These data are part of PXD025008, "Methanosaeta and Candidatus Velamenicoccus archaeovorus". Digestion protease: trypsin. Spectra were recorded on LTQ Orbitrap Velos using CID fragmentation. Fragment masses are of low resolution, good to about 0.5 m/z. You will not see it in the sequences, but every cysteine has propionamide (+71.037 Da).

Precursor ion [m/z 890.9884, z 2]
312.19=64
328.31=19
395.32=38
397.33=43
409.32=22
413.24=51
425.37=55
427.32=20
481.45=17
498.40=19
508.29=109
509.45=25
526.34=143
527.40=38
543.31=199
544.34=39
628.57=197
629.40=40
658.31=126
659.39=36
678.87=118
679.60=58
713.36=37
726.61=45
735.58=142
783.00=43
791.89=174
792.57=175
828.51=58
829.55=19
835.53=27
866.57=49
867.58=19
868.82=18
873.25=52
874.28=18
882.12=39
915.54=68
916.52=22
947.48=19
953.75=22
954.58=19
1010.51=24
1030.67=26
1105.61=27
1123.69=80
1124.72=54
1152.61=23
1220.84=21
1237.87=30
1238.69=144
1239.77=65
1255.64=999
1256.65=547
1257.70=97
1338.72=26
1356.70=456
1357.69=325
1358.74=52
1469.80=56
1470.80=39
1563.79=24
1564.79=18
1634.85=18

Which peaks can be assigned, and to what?
- y5, 543.31
- y6, 658.31
- y8, 828.51
- y9, 915.54
- y10, 1030.67
- y12, 1255.64
- y12²⁺, 628.57
- y13, 1356.70
- y13²⁺, 678.87
- y14, 1469.80
- y14²⁺, 735.58
- y15²⁺, 791.89
- b3, 312.19
- b4, 425.37
- b5, 526.34
- b8, 866.57
- b10, 1010.51
- b11, 1123.69
- b12, 1238.69
- b15, 1563.79
- b16, 1634.85
- y13-H2O, 1338.72
- b5-H2O, 508.29
- b11-H2O, 1105.61
- a4, 397.33
- a5, 498.40
- precursor-H2O²⁺, 882.12
- b5-H2O isotope, 509.45
- b5 isotope, 527.40
- y5 isotope, 544.34
- y6 isotope, 659.39
- y8 isotope, 829.55
- b8 isotope, 867.58
- y9 isotope, 916.52
- b11 isotope, 1124.72
- b12 isotope, 1239.77
- y12 isotope, 1256.65
- y13 isotope, 1357.69
- y14 isotope, 1470.80

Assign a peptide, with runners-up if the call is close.
1) VVLITPQDSGIDPDLAK, secure

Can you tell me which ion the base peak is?
m/z 1255.64 is due to y12, that is, the last 12 residues (PQDSGIDPDLAK), charge 1+.

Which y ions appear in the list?
y5, y6, y8, y9, y10, y12, y13, y14 and y15.